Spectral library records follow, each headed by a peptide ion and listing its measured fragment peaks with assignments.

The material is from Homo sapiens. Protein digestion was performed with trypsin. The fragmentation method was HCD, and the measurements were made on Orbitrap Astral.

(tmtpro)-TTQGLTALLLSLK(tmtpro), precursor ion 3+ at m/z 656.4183
120.080 7
173.091 6
173.130 4
197.128 2
199.179 10
233.182 4
236.151 3
236.990 3
254.150 10
257.151 5
298.188 3
300.154 2
305.214 18 whole tag
309.180 5
314.205 2
346.697 5
353.178 2
367.282 3
368.230 3
371.155 3
378.268 5 a1
379.710 2
388.216 4
388.287 3
389.146 2
389.296 2
399.260 2 int LTAL
403.239 10
408.257 4
409.740 6
422.250 10
426.746 6
427.240 7
431.749 7
435.750 3
436.256 16
444.758 100
450.316 5
451.320 54 y1
453.318 2
453.763 70
457.272 2
463.353 2
466.280 2
466.770 6
471.292 2
480.278 62
481.317 3
489.283 16
503.269 2
507.314 2 b2
517.749 7
518.821 4
528.291 4
545.823 3
549.791 17
556.309 5
559.313 5
560.371 2
564.401 11 y2
577.329 3
582.775 5
617.361 4 b3-H2O
621.171 2
626.346 12
628.343 2
635.371 9 b3
651.437 28 y3
658.912 4
692.389 26 b4
721.454 2
743.383 3
746.512 3 y4-H2O
747.486 3 y4-NH3
757.920 8
764.517 16 y4
777.481 2 a5
788.457 2 b5-NH3
805.470 18 b5
821.467 2
841.492 4
841.589 2
848.460 6
858.312 3
859.595 5 y5-H2O
877.606 5 y5
887.414 4
888.506 12 b6-H2O
906.526 6 b6
947.587 3
959.546 4 b7-H2O
960.482 3
973.069 3
977.560 27 b7
1006.551 3
1090.653 4 b8
1099.643 3
1131.929 6
1145.569 5
1203.733 5 b9
Estimated probability: 0.99

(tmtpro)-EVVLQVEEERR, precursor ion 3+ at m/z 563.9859
110.071 48
112.086 18 Imm-R-NH3
158.092 13 y1-NH3
166.113 35 y2²⁺
175.118 41 y1
192.109 13
201.125 13
230.634 17 y3²⁺
242.113 12
268.630 13
274.102 11
274.178 17
280.140 13
286.154 21 y4-H2O²⁺
295.155 11 y4²⁺
317.181 12
322.247 11
323.224 14
331.217 25 y2
338.717 19
366.724 18
370.121 14
373.244 16
398.699 25
415.167 14
426.722 25
427.238 20
434.257 11 b1
444.267 16
450.324 11
453.291 15
463.285 14
464.700 11
489.334 16
508.269 11
524.237 11
529.778 11 y8²⁺
533.325 58 b2
533.807 15
535.635 18
536.313 12
540.116 24
541.347 15
545.471 20
557.944 82
558.410 100
558.642 26
569.881 17
571.288 13 y4-H2O
572.281 10 y4-NH3
575.344 13
583.342 11
592.375 22
616.956 26
618.876 11
621.338 12
627.357 12
628.850 10 y10²⁺
632.392 50 b3
664.311 28
675.337 32
701.319 13 y5-NH3
703.711 34
720.345 16
728.884 12
730.408 11
731.920 21
745.475 31 b4
750.655 63
753.824 13
755.890 13
756.399 16
759.407 29
759.933 11
764.413 18
764.914 39
765.409 51
767.408 31
768.413 51
773.217 31
783.808 18
785.412 11
800.383 13 y6-NH3
802.630 29
825.360 15
885.174 20
892.228 29
911.428 17
927.474 11
928.443 17 y7-NH3
1016.567 11
1020.519 12
1046.391 54
1063.454 13
1072.631 16
1157.620 12 y9
1196.684 12
1229.626 15
1239.695 23
1302.680 11
Estimated probability: 0.99